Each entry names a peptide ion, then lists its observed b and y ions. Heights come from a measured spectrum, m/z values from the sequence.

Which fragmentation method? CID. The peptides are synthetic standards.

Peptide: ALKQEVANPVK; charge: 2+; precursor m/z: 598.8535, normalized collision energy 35
246.181 [1] [y(2)], 313.223 [5] [b(3)], 343.234 [19] [y(3)], 427.740 [2] [b(8)(2+)], 441.282 [19] [b(4)],
442.745 [5] [y(8)(2+)], 457.277 [15] [y(4)], 476.267 [3] [b(9)(2+)], 506.793 [100] [y(9)(2+)], 525.801 [2] [b(10)(2+)],
528.314 [23] [y(5)], 563.335 [15] [y(10)(2+)], 570.325 [9] [b(5)], 627.382 [24] [y(6)], 669.393 [9] [b(6)],
740.430 [10] [b(7)], 756.425 [49] [y(7)], 854.473 [17] [b(8)], 884.484 [81] [y(8)], 951.526 [2] [b(9)],
1012.579 [12] [y(9)], 1050.594 [11] [b(10)]

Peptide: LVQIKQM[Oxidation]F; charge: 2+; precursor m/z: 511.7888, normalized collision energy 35
166.086 [37] [y(1)], 213.160 [10] [b(2)], 313.122 [3] [y(2)], 341.218 [14] [b(3)], 355.732 [7] [b(6)(2+)],
405.713 [31] [y(6)(2+)], 429.249 [22] [b(7)(2+)], 441.180 [4] [y(3)], 454.302 [8] [b(4)], 455.247 [6] [y(7)(2+)],
569.275 [13] [y(4)], 582.397 [4] [b(5)], 682.359 [23] [y(5)], 710.456 [100] [b(6)], 810.418 [28] [y(6)],
857.491 [7] [b(7)]

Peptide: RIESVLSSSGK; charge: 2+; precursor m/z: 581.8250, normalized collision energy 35
204.134 [20] [y(2)], 270.192 [7] [b(2)], 291.166 [30] [y(3)], 339.195 [5] [y(7)(2+)], 349.713 [5] [b(6)(2+)],
378.198 [31] [y(4)], 382.711 [7] [y(8)(2+)], 393.229 [10] [b(7)(2+)], 399.235 [23] [b(3)], 436.745 [7] [b(8)(2+)],
447.232 [18] [y(9)(2+)], 465.230 [59] [y(5)], 480.261 [8] [b(9)(2+)], 486.267 [18] [b(4)], 508.772 [18] [b(10)(2+)],
585.336 [18] [b(5)], 677.383 [18] [y(7)], 698.420 [100] [b(6)], 764.415 [31] [y(8)], 785.452 [62] [b(7)],
872.484 [48] [b(8)], 893.457 [20] [y(9)], 959.516 [62] [b(9)], 1006.542 [20] [y(10)], 1016.537 [77] [b(10)]

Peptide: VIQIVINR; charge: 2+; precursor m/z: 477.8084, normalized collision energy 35
175.119 [5] [y(1)], 213.160 [36] [b(2)], 251.161 [3] [y(4)(2+)], 289.162 [34] [y(2)], 341.218 [69] [b(3)],
371.732 [100] [y(6)(2+)], 402.246 [74] [y(3)], 428.274 [13] [y(7)(2+)], 454.302 [38] [b(4)], 501.314 [71] [y(4)],
553.371 [49] [b(5)], 614.398 [89] [y(5)], 666.455 [18] [b(6)], 742.457 [98] [y(6)], 780.498 [4] [b(7)],
855.541 [1] [y(7)]

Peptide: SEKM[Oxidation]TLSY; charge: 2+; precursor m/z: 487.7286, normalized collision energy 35
182.081 [48] [y(1)], 217.082 [16] [b(2)], 269.113 [85] [y(2)], 345.177 [5] [b(3)], 353.676 [2] [b(6)(2+)],
379.691 [5] [y(6)(2+)], 382.197 [7] [y(3)], 397.192 [25] [b(7)(2+)], 444.213 [3] [y(7)(2+)], 593.260 [10] [b(5)],
630.280 [5] [y(5)], 706.344 [100] [b(6)], 758.375 [46] [y(6)], 793.376 [69] [b(7)]

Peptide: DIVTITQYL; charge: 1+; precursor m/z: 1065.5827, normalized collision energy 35
423.224 [1] [y(3)], 429.234 [2] [b(4)], 524.271 [34] [y(4)], 542.318 [12] [b(5)], 637.356 [2] [y(5)],
643.366 [13] [b(6)], 738.403 [11] [y(6)], 771.425 [20] [b(7)], 837.472 [3] [y(7)], 934.488 [100] [b(8)]

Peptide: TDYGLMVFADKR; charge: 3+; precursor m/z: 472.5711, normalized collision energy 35
217.082 [18] [b(2)], 303.214 [3] [y(2)], 380.145 [3] [b(3)], 433.731 [6] [y(7)(2+)], 437.167 [1] [b(4)],
490.273 [5] [y(8)(2+)], 518.784 [33] [y(9)(2+)], 600.316 [100] [y(10)(2+)], 636.346 [1] [y(5)], 657.829 [18] [y(11)(2+)]

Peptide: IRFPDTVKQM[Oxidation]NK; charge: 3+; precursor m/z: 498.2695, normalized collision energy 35
261.156 [2] [y(2)], 270.192 [4] [b(2)], 332.676 [15] [y(5)(2+)], 365.698 [6] [b(6)(2+)], 382.210 [6] [y(6)(2+)],
408.191 [4] [y(3)], 415.232 [2] [b(7)(2+)], 417.261 [4] [b(3)], 432.734 [100] [y(7)(2+)], 479.279 [17] [b(8)(2+)],
536.250 [15] [y(4)], 543.309 [4] [b(9)(2+)], 612.308 [6] [y(10)(2+)], 616.826 [6] [b(10)(2+)], 629.341 [74] [b(5)],
664.345 [28] [y(5)], 673.848 [9] [b(11)(2+)], 730.388 [15] [b(6)], 829.457 [17] [b(7)]

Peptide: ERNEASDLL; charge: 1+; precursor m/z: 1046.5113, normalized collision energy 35
400.194 [1] [b(3)], 529.237 [5] [b(4)], 600.274 [1] [b(5)], 687.306 [2] [b(6)], 802.333 [100] [b(7)],
915.417 [9] [b(8)], 917.469 [27] [y(8)]

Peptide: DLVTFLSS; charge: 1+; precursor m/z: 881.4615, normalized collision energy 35
328.187 [2] [b(3)], 429.234 [2] [b(4)], 453.234 [5] [y(4)], 554.282 [12] [y(5)], 576.303 [16] [b(5)],
653.350 [9] [y(6)], 689.387 [100] [b(6)], 766.435 [24] [y(7)], 776.419 [73] [b(7)]

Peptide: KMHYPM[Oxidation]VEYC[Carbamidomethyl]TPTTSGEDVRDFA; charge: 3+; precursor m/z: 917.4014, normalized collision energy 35
397.202 [3] [b(3)], 426.198 [3] [y(7)(2+)], 452.214 [3] [b(7)(2+)], 454.709 [1] [y(8)(2+)], 508.251 [16] [y(4)],
516.736 [10] [b(8)(2+)], 548.749 [3] [y(10)(2+)], 560.265 [13] [b(4)], 598.267 [24] [b(9)(2+)], 599.273 [10] [y(11)(2+)],
607.320 [49] [y(5)], 647.799 [78] [y(12)(2+)], 657.318 [1] [b(5)], 678.283 [32] [b(10)(2+)], 698.323 [26] [y(13)(2+)],
722.347 [20] [y(6)], 728.807 [100] [b(11)(2+)], 777.333 [8] [b(12)(2+)], 778.338 [9] [y(14)(2+)], 804.353 [9] [b(6)],
827.857 [13] [b(13)(2+)], 851.389 [21] [y(7)], 859.870 [14] [y(15)(2+)], 878.381 [72] [b(14)(2+)], 903.422 [14] [b(7)],
908.411 [42] [y(8)], 921.897 [1] [b(15)(2+)], 950.407 [10] [b(16)(2+)], 973.925 [2] [y(17)(2+)], 995.443 [42] [y(9)],
1014.929 [7] [b(17)(2+)], 1032.464 [15] [b(8)], 1047.443 [1] [y(18)(2+)], 1072.442 [39] [b(18)(2+)], 1095.970 [8] [y(19)(2+)],
1096.491 [54] [y(10)], 1121.976 [27] [b(19)(2+)], 1177.501 [9] [y(20)(2+)], 1195.527 [10] [b(9)], 1197.538 [17] [y(11)],
1200.027 [9] [b(20)(2+)], 1257.540 [9] [b(21)(2+)], 1294.591 [88] [y(12)], 1311.551 [3] [y(22)(2+)], 1355.558 [8] [b(10)],
1395.639 [16] [y(13)], 1456.606 [15] [b(11)], 1555.669 [4] [y(14)], 1718.733 [1] [y(15)]